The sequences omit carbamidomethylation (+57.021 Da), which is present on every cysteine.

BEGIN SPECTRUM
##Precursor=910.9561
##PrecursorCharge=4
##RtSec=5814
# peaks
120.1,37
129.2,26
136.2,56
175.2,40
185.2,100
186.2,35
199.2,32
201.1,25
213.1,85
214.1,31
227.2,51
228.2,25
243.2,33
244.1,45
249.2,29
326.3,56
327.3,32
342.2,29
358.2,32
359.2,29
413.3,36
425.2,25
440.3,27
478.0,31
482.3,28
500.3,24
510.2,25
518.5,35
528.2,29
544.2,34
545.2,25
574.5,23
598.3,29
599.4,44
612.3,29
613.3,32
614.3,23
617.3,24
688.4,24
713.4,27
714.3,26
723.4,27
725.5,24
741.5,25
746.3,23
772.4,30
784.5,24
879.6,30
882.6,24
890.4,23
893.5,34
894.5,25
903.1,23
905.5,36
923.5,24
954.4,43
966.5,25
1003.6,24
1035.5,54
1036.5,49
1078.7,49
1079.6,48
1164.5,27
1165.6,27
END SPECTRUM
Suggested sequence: VILVNSNPATIM(+15.99)TDPEMADATYIEPIHWEVVR
Conf.: 0.70
Alternative assignments: VILVNSNPATIMTDPEM(+15.99)ADATYIEPIHWEVVR 0.15
Identified fragments for the leading candidate: 185.2 [a(2)+] | 213.1 [b(2)+] | 326.3 [b(3)+] | 136.2 [Imm-Y] | 1035.5 [y(8)+] | 1078.7 [y(18)++] | 175.2 [y(1)+] | 413.3 [y(6)++] | 518.5 [y(8)++] | 598.3 [a(6)+] | 723.4 [b(7)-NH3+] | 1164.5 [y(9)+] | 425.2 [b(4)+] | 688.4 [y(5)+] | 890.4 [b(9)-H2O+]

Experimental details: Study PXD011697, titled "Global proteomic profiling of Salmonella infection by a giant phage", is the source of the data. The sample was sourced from Salmonella phage SPN3US. Sample conditions: material: cells; medium: M9CA medium with glucose. Digestion of the proteins employed trypsin. MS used: Orbitrap Fusion Lumos. Fragment m/z values are accurate only to about 0.5.